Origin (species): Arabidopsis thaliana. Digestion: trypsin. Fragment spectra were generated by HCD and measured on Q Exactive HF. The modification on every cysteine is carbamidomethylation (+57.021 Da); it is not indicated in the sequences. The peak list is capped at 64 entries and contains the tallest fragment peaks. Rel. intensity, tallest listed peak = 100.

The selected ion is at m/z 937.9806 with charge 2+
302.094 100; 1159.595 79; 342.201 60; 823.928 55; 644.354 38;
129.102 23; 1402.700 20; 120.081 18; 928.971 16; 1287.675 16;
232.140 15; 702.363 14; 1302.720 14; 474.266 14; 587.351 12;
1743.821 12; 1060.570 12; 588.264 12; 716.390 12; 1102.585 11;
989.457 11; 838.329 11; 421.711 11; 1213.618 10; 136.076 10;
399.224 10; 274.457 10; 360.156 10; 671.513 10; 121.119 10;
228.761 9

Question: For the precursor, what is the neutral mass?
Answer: Neutral mass = 2 × (m/z − 1.00728) = 1873.947 Da.

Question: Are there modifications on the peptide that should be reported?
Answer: No, none to report.

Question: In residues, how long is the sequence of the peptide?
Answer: Peptide length = 17 residues.

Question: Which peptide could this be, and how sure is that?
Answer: IDLMDKGTDAVEILEGR [99%]

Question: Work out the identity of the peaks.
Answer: 232.140 [y2]; 474.266 [y4]; 587.351 [y5]; 716.390 [y6]; 1102.585 [y10]; 1159.595 [y11]; 1287.675 [y12]; 644.354 [y12++]; 1402.700 [y13]; 823.928 [y15++]; 342.201 [b3]; 588.264 [b5]; 989.457 [b9]; 928.971 [parent-H2O++]; 360.156 [internal DLM]

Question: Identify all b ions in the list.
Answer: b3, b5 and b9.

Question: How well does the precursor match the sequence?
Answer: The calculated m/z comes out at 937.9800, for an error of +0.6 ppm.